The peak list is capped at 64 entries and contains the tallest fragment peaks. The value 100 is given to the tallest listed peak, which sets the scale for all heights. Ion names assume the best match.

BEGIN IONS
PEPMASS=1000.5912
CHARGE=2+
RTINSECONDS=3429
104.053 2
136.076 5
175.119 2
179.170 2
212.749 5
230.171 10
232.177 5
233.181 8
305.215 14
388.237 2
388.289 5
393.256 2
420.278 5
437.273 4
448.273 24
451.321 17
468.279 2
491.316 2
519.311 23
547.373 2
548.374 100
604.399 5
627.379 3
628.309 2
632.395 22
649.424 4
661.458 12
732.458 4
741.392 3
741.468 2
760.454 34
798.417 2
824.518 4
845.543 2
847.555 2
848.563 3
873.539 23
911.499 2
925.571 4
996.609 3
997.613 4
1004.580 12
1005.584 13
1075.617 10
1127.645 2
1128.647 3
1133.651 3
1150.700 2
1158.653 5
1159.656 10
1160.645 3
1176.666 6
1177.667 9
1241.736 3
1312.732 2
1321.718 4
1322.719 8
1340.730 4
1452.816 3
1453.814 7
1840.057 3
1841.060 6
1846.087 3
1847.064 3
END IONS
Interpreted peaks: 451.321 (y1 +K[+304.2071]), 548.374 (y2 +P), 661.458 (y3 +L), 824.518 (y4 +Y), 925.571 (y5 +T), 996.609 (y6 +A), 1127.645 (y7 +M), 448.273 (b1 +[+304.2071]-E[+14.0157]), 519.311 (b2 +A), 632.395 (b3 +L), 760.454 (b4 +Q), 873.539 (b5 +L), 1004.580 (b6 +M), 1075.617 (b7 +A), 1176.666 (b8 +T), 1452.816 (b10 +YL), 1158.653 (b8-H2O), 1321.718 (b9-H2O), 420.278 (a1), 491.316 (a2), 604.399 (a3), 732.458 (a4), 845.543 (a5), 104.053 (Imm-M), 136.076 (Imm-Y), 305.215 (intact tag), 997.613 (y6 13C), 1005.584 (b6 13C), 1128.647 (y7 13C)
Peptide: [+304.2071]-E[+14.0157]ALQLMATYLPK[+304.2071]
Conf.: 90%
Modifications: a TMTpro tag on the N-terminus, methylation on E1 and a TMTpro tag on K12; Theoretical neutral mass: 1999.1673 Da; Error: +0.3 ppm; Matched intensity: 73%; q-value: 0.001; Protein match: 26S proteasome non-ATPase regulatory subunit 1 (PSMD1, Q99460); Order not shown by the fragments: none

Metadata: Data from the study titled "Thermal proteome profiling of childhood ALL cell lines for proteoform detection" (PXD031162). The sample was sourced from Homo sapiens. Thermal proteome profiling of 20 childhood B cell precursor acute lymphoblastic leukemia cell lines was used to detect functional proteoform groups from peptide melting curves and to link proteoform thermal stability to drug sensitivity. Each TMTpro 16-plex set combines eight heating temperatures (41–63 °C) of two cell lines and was deeply fractionated by HiRIEF before LC-MS/MS. Conditions of this sample: material: cells; health: childhood B cell precursor acute lymphoblastic leukemia; extract: soluble protein after heat treatment; fraction: 56. Digestion of the proteins employed trypsin. Acquired on Q Exactive HF with HCD.